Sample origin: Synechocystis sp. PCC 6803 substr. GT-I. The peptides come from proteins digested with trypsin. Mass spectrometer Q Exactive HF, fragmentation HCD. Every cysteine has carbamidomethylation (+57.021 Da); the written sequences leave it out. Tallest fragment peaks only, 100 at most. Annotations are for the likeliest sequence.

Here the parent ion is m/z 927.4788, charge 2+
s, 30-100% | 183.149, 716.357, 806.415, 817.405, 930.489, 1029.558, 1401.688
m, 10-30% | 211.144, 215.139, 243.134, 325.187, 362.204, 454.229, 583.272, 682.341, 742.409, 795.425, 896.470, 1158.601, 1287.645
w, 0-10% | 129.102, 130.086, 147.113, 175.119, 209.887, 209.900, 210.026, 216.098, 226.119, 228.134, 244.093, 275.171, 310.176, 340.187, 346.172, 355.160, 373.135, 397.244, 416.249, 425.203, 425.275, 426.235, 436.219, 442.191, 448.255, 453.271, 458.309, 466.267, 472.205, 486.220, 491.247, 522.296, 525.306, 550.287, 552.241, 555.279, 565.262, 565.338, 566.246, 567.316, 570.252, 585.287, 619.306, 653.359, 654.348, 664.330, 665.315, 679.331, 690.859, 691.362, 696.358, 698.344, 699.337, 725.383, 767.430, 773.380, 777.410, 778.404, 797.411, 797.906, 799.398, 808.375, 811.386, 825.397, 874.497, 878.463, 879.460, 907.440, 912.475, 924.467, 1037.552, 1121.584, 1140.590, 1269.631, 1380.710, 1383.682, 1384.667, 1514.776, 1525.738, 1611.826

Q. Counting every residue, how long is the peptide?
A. A total of 16 residues.

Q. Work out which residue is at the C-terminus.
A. K, that is, lysine.

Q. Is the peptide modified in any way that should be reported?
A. None.

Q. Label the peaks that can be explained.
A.
129.10  y1-H2O
130.09  y1-NH3
147.11  y1
183.15  int. PI-CO
211.14  int. PI
215.14  a2
216.10  int. SQ
226.12  int. PQ
228.13  int. IN
243.13  b2
244.09  int. NE
275.17  y2
325.19  int. PIN
340.19  b3
355.16  int. PQE
362.20  y3
373.14  int. NEE
425.28  a4
442.19  int. PQES
453.27  b4
454.23  int. EPIN
472.21  int. NEEV
486.22  int. INEE
491.25  y4
550.29  b5-NH3
567.32  b5
570.25  int. PQESQ
583.27  int. PINEE
619.31  y5
679.33  b6-NH3
682.34  int. PINEEV
696.36  b6
698.34  y6-H2O
699.34  y6-NH3
716.36  y6
797.41  y14-H2O++
797.91  y14-NH3++
799.40  y7-H2O
806.42  y14++
808.38  b7-NH3
817.41  y7
825.40  b7
896.47  a8
907.44  b8-NH3
912.48  y8-H2O
924.47  b8
930.49  y8
1029.56  y9
1037.55  b9
1140.59  y10-H2O
1158.60  y10
1269.63  y11-H2O
1287.65  y11
1383.68  y12-H2O
1384.67  y12-NH3
1401.69  y12
1514.78  y13
1611.83  y14

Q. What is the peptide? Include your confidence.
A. {"LEPINEEVLTPQESQK": "high, 99%"}

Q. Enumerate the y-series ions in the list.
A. y1, y2, y3, y4, y5, y6, y7, y8, y9, y10, y11, y12, y13 and y14.

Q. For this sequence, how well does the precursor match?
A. The calculated m/z equals 927.4782; accordingly, the error equals +0.7 ppm.